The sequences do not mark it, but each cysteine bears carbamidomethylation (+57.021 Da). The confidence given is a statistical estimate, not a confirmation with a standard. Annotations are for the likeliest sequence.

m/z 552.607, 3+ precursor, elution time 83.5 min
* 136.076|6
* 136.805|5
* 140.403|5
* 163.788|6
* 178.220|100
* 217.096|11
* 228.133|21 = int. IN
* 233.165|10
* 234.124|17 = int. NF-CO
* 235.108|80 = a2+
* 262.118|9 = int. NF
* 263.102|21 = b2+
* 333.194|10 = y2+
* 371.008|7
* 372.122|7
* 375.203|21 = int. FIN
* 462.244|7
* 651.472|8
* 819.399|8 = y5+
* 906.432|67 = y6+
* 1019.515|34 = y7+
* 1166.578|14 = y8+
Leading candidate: DFINFISDK(+114.04)EWK
Probability correct: 95%
Other contenders: -
Molecular formula: C77H110N18O23 | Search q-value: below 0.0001 | Source protein: Thioredoxin-related transmembrane protein 1 (TMX1, Q9H3N1) | Residues: 122-133

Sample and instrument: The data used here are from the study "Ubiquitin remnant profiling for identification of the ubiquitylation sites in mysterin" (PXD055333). Species: Homo sapiens. Experimental condition: strain: HEK293T; material: cells; genotype: mysterin RING finger mutant (H4014N) overexpression; extract: K-ε-GG ubiquitin remnant peptide enrichment. Proteolysis was carried out with trypsin. These are HCD spectra acquired on Orbitrap Fusion Lumos.